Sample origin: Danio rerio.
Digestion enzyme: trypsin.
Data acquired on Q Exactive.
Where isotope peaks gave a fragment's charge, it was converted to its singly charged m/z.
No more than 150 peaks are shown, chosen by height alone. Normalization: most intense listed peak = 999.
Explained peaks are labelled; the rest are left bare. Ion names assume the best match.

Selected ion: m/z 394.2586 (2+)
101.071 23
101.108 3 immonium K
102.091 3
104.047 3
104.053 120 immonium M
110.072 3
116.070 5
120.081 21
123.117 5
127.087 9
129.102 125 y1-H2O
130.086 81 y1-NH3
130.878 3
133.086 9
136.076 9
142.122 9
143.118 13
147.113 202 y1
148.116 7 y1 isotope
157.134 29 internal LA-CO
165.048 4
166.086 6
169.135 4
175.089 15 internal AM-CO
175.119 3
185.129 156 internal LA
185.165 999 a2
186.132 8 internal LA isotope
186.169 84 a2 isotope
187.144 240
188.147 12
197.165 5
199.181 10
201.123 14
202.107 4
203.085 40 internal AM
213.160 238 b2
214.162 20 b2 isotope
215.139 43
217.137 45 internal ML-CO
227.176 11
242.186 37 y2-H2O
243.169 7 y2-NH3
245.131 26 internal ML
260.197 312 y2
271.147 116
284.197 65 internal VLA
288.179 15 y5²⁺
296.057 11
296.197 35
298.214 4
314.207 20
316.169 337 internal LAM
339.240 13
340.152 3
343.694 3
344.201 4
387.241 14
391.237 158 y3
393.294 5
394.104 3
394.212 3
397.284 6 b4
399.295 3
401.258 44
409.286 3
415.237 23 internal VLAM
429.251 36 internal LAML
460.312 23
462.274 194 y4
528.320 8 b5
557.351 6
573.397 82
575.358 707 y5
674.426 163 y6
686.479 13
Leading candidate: LVLAMLK, probability 99%
Error: -1.4 ppm; Matched intensity: 83%; Backbone bonds with an ion: 6 of 6; Order taken from the database: none